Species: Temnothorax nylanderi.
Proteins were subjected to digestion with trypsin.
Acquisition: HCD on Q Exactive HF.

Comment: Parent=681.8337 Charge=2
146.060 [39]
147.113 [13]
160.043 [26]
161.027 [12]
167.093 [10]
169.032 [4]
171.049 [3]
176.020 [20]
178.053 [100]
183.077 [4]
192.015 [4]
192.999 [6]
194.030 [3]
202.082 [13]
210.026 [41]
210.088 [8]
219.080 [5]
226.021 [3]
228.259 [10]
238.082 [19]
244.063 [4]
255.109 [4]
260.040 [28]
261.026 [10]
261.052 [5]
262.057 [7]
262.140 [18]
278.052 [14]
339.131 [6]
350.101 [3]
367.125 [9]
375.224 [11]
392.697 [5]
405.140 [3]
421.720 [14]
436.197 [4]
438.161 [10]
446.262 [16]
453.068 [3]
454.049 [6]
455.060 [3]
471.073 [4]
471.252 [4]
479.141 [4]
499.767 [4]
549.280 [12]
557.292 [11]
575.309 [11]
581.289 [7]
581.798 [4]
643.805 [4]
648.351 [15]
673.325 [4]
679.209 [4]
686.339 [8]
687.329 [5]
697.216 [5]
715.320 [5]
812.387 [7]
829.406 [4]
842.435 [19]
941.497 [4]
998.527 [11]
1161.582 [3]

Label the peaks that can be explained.
ion	m/z
y(3)	436.197
y(4)	549.280
y(5)	648.351
y(6)	842.435
y(6)(2+)	421.720
y(7)	941.497
y(7)(2+)	471.252
y(8)	998.527
y(8)(2+)	499.767
y(9)	1161.582
y(9)(2+)	581.289
b(2)	202.082
b(6)	715.320
b(4)-17	405.140
parent-17(2+)	673.325

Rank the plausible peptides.
SNYGVH[Carbamidomethyl]VLC[Carbamidomethyl]TR, good, 90%

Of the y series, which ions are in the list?
y3, y4, y5, y6, y7, y8 and y9.